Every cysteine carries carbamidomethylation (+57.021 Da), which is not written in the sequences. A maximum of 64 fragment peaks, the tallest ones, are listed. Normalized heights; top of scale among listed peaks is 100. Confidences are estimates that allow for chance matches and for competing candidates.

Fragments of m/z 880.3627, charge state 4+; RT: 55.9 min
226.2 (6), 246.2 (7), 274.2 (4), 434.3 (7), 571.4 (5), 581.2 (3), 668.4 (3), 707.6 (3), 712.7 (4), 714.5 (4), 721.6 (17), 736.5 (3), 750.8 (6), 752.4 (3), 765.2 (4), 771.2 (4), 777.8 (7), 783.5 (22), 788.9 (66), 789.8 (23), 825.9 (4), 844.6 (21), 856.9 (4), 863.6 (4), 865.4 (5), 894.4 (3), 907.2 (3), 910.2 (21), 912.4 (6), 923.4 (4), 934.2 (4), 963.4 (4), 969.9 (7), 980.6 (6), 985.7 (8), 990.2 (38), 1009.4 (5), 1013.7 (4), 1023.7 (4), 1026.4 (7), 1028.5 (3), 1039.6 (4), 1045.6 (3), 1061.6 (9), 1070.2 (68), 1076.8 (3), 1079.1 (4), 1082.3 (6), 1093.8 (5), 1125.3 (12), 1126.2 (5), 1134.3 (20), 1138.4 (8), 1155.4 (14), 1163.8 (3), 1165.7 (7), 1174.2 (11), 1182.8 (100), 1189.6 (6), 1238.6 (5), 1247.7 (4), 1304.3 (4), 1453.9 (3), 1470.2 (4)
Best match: CLCFSDENEPQCCMMDNWRPCQPLKSR
Reliability: firm, 99%
Calculated monoisotopic mass: 3517.4222 Da | Intensity explained: 70% | Bond coverage: 16 of 26 | Precursor neutral mass: 3517.422 Da | Stretches of unproven order: C1-L2, M15-D16, N17-W18, P20-R27
Annotated peaks:
- a2, 246.2
- b2, 274.2
- b3, 434.3
- y9^2+, 571.4
- b4, 581.2
- b5, 668.4
- y11^2+, 721.6
- b6, 783.5
- y18^3+, 788.9
- y13^2+, 844.6
- b7-H2O, 894.4
- y14^2+, 910.2
- b7, 912.4
- y8, 985.7
- y15^2+, 990.2
- b8, 1026.4
- b16^2+, 1039.6
- y16^2+, 1070.2
- y17-H2O^2+, 1125.3
- y17^2+, 1134.3
- b9-NH3, 1138.4
- b9, 1155.4
- y18^2+, 1182.8
- b18^2+, 1189.6
- y20^2+, 1304.3

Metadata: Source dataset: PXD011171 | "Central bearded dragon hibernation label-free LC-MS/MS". Species: Pogona vitticeps. Protease for the digest: trypsin. The instrument used was Orbitrap Fusion Lumos. Expect fragment mass errors of up to 0.5 m/z.